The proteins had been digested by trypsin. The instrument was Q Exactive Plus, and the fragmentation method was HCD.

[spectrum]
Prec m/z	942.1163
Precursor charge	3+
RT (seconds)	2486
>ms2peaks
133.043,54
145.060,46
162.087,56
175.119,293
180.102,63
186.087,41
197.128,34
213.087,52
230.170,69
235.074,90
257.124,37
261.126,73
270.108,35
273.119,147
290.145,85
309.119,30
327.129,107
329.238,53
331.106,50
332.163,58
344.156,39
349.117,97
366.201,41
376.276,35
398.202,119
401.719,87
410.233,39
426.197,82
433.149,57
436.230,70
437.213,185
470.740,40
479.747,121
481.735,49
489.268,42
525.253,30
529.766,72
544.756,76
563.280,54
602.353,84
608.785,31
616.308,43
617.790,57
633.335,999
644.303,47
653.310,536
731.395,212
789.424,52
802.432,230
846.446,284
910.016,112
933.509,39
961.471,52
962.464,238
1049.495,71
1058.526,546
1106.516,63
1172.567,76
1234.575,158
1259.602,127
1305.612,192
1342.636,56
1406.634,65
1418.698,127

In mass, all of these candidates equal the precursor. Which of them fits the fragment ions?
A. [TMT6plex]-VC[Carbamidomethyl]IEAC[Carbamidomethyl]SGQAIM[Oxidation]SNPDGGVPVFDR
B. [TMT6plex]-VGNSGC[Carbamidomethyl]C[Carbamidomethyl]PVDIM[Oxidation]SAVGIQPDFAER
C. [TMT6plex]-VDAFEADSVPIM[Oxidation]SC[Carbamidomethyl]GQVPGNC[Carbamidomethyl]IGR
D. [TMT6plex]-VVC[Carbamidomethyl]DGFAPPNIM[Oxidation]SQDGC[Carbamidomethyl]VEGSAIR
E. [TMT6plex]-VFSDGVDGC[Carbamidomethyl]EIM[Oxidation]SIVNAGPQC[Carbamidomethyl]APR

A ([TMT6plex]-VC[Carbamidomethyl]IEAC[Carbamidomethyl]SGQAIM[Oxidation]SNPDGGVPVFDR).

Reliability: 99%
Peaks accounted for:
633.335	y5
1058.526	y10
175.119	y1
846.446	y8
962.464	b6
802.432	b5
731.395	b4
1305.612	b10
437.213	y3
1234.575	b9
273.119	y2-NH3
1418.698	b11
1259.602	y12
327.129	int. NPD
349.117	int. M[Oxidation]SN
235.074	int. M[Oxidation]S
290.145	y2
602.353	b3
426.197	int. PDGGV
1172.567	y11
261.126	int. IM[Oxidation]
529.766	y10^2
1049.495	b7
230.170	whole tag
1406.634	y13
1106.516	b8
332.163	int. AIM[Oxidation]
433.149	int. C[Carbamidomethyl]SGQ
1342.636	y13-CH4SO
133.043	Imm-C(cam)
329.238	b1
961.471	y9
789.424	y7
213.087	int. PD
331.106	int. M[Oxidation]SN-H2O
145.060	int. SG
616.308	y5-NH3
489.268	b2
186.087	int. GQ
344.156	int. SGQA
257.124	int. GQA
270.108	int. PDG
197.128	int. VP